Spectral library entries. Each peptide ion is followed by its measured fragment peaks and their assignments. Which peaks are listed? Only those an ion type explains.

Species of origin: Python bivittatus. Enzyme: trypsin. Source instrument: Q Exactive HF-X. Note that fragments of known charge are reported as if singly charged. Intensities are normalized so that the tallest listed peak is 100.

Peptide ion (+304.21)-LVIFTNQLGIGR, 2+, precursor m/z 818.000
112.087 1% imm(R-NH3), 120.081 8% imm(F), 158.093 2% y1-NH3, 175.119 7% y1,
215.114 2% y2-NH3, 232.141 1% y2, 305.215 13% whole tag, 390.304 10% a1,
402.246 3% y4, 418.299 27% b1, 489.372 2% a2, 515.331 2% y5,
517.368 16% b2, 630.452 9% b3, 643.389 2% y6, 740.405 1% y7-NH3,
757.433 3% y7, 777.520 5% b4, 858.480 4% y8, 878.567 3% b5,
992.611 2% b6, 1005.549 12% y9, 1118.633 14% y10, 1120.668 5% b7,
1217.700 21% y11, 1290.773 1% b9, 1634.993 100% precursor
ID confidence: confident, 99%

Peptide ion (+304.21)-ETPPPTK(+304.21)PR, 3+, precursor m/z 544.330
112.087 6% imm(R-NH3), 158.092 11% y1-NH3, 175.119 36% y1, 255.145 4% y2-NH3,
272.172 8% y2, 305.214 11% whole tag, 434.257 16% b1, 517.294 5% b2-H2O,
902.575 14% y5, 982.602 5% y6-NH3, 999.627 32% y6, 1096.680 75% y7,
1197.728 20% y8, 1359.812 5% b7, 1630.977 100% precursor
ID confidence: confident, 99%